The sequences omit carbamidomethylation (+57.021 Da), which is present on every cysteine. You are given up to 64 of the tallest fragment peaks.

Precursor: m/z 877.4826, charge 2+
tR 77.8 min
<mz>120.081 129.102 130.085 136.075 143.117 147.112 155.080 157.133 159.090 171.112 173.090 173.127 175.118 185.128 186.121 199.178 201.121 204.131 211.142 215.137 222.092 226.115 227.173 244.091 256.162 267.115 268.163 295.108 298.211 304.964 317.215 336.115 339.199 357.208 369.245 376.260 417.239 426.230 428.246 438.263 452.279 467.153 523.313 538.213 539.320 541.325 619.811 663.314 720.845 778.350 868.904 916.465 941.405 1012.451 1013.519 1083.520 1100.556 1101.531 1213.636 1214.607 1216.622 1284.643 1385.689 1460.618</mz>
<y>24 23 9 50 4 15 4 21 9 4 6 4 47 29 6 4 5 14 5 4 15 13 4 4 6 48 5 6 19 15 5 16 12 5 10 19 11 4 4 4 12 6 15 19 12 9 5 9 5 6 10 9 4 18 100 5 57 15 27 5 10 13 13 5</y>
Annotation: 175.118 y1 | 417.239 y3 | 916.465 y8 | 1013.519 y9 | 1100.556 y10 | 1213.636 y11 | 185.128 b2 | 298.211 b3 | 369.245 b4 | 541.325 b6 | 1083.520 y10-NH3 | 452.279 b5-H2O | 523.313 b6-H2O | 157.133 a2 | 357.208 internal-LATA
Rank 1: ALLATALSPPSLSDIER - secure
Theoretical neutral mass: 1752.9622 Da | Precursor mass error: -6.6 ppm | Cleavages seen: 9 of 16 | Taxon: Mus musculus | Precursor neutral mass: 1752.951 Da

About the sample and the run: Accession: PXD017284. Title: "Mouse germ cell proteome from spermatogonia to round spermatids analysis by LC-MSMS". Species: Mus musculus. Experimental condition: material: male germ cells; fraction: fraction 3. Proteins were proteolysed with trypsin. Precursors were fragmented using HCD; instrument: Q Exactive HF.